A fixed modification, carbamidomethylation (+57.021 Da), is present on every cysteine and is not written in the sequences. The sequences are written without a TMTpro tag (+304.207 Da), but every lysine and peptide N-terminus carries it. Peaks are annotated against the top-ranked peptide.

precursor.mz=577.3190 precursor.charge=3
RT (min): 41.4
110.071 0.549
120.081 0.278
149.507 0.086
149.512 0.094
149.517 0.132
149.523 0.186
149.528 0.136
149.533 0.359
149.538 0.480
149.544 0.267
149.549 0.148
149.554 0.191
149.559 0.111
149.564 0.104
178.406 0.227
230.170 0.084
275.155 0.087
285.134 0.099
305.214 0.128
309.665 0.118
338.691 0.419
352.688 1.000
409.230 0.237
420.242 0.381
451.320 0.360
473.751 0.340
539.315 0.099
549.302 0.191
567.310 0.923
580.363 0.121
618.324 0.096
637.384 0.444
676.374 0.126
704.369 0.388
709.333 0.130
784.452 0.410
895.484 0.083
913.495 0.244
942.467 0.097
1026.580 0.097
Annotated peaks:
451.320 → y1
580.363 → y2
637.384 → y3
784.452 → y4
913.495 → y5
1026.580 → y6
420.242 → b1
567.310 → b2
704.369 → b3
352.688 → b3++
409.230 → b4++
473.751 → b5++
895.484 → y5-H2O
549.302 → b2-H2O
539.315 → a2
676.374 → a3
285.134 → int(FH)
110.071 → immonium H
120.081 → immonium F
305.214 → tag ion
Interpretation: DFHLEFGEK (very high, 99%)
Molecular formula: C68[13C]14H122N14[15N]4O22
Monoisotopic mass: 1728.9332 Da
Error: +1.1 ppm
Bonds covered: 8 of 8
Protein match: Ankyrin repeat domain-containing protein 12 (ANKRD12, Q6UB98)
Protein's organism: Homo sapiens
Stretches of unproven order: none

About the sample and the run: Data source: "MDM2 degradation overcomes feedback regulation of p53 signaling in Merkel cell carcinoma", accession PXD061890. organism=Homo sapiens. The proteins underwent trypsin digestion. Note that the data were acquired on Orbitrap Fusion Lumos with HCD fragmentation.